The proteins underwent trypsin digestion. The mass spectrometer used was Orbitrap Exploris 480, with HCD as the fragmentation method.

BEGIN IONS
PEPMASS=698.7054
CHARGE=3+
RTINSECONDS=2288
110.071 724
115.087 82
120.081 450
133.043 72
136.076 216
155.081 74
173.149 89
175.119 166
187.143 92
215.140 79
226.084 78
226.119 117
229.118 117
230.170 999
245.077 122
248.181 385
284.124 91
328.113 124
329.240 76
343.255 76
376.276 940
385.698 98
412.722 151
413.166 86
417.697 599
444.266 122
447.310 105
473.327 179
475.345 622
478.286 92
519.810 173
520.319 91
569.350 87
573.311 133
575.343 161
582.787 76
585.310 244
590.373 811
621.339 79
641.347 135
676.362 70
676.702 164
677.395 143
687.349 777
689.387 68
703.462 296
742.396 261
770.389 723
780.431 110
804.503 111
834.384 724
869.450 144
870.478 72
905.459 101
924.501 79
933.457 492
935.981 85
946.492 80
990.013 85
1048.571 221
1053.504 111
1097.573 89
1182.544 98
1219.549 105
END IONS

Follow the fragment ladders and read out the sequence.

The precursor sits at m/z 698.7054 with charge 3+, so the neutral mass is 2093.094 Da.

y ladder as read from the C-terminus, with water plus a proton (19.018) as the base:
y1 376.276: +357.258 = K(+229.16)
y2 475.345: +99.069 = V
y3 590.373: +115.028 = D
y4 703.462: +113.089 = L/I
y5 804.503: +101.041 = T
y7 1048.571: +244.068 = a mass that would fit D + E
Gap from the last y ion to MH+: 1045.53 = residues not identified by this step

b ladder from the N-terminus, baseline proton = 1.007:
b1 329.240: +328.233 = V with the terminal +229.16
b2 444.266: +115.026 = D
b3 573.311: +129.045 = E
b4 687.349: +114.038 = N
b5 834.384: +147.035 = M(+15.99)
b6 933.457: +99.073 = V

From b 933.457, y 1048.571 and the neutral mass: 113.08 = L/I

What the steps support is [TMT6plex]-VDENM[Oxidation]VL{244.068}TLDVK[TMT6plex]; they leave the rest open. L = Leu or Ile.

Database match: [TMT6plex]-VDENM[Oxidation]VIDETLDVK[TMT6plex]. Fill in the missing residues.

The gap of 244.068 is DE, calculated 244.070.
Calculated mass 2093.097 Da; observed 2093.094 Da.

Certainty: 99%
Peak assignments: 230.170 is cleaved tag | 329.240 is b1+ | 376.276 is y1+ | 444.266 is b2+ | 475.345 is y2+ | 573.311 is b3+ | 590.373 is y3+ | 687.349 is b4+ | 703.462 is y4+ | 770.389 is b5-CH4SO+ | 804.503 is y5+ | 834.384 is b5+ | 905.459 is a6+ | 933.457 is b6+ | 1048.571 is y7+ | 1097.573 is b8-CH4SO+